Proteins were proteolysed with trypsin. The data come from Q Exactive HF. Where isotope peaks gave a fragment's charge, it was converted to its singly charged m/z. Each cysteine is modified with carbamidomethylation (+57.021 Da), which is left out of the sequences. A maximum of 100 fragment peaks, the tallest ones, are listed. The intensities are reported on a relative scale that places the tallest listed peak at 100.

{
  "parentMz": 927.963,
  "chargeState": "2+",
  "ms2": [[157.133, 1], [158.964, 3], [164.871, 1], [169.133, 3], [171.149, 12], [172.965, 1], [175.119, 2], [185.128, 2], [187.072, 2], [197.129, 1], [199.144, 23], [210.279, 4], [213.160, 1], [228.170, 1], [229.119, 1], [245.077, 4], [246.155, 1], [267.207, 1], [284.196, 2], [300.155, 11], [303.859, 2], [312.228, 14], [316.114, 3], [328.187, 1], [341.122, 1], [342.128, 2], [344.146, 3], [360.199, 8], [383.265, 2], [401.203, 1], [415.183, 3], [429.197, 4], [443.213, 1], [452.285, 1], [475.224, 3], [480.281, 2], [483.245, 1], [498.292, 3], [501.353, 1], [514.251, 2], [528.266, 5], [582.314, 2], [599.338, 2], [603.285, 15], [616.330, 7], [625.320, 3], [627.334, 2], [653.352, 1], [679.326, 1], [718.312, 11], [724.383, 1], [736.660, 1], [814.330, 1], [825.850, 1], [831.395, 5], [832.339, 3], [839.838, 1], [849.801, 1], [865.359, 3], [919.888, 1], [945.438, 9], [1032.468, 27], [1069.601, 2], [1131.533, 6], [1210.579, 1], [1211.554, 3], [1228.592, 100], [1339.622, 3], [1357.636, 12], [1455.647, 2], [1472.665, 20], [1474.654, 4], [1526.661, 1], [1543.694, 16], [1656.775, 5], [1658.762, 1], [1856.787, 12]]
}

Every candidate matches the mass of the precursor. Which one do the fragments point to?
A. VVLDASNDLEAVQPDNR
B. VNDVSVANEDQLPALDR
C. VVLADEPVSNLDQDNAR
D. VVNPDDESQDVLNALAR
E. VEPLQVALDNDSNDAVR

VVLADEPVSNLDQDNAR, choice C.

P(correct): 99%
Assigned peaks: [(1228.592, "y_11"), (1032.468, "y_9"), (199.144, "b_2"), (1472.665, "y_13"), (1543.694, "y_14"), (603.285, "y_5"), (312.228, "b_3"), (1357.636, "y_12"), (171.149, "a_2"), (718.312, "y_6"), (300.155, "int. LAD"), (945.438, "y_8"), (360.199, "y_3"), (1131.533, "y_10"), (1656.775, "y_15"), (831.395, "y_7"), (429.197, "int. LADE"), (245.077, "int. DE"), (316.114, "int. ADE"), (498.292, "b_5"), (475.224, "y_4"), (1211.554, "y_11-NH3"), (169.133, "int. PV-CO"), (1339.622, "y_12-H2O"), (383.265, "b_4"), (185.128, "int. LA"), (627.334, "b_6"), (187.072, "int. AD"), (599.338, "a_6"), (175.119, "y_1"), (284.196, "int. VLA"), (480.281, "b_5-H2O"), (342.128, "int. DEP"), (1210.579, "y_11-H2O"), (157.133, "int. LA-CO"), (679.326, "y_12++"), (197.129, "int. PV"), (724.383, "b_7"), (213.160, "int. VL"), (1526.661, "y_14-NH3"), (246.155, "y_2"), (229.119, "int. LD")]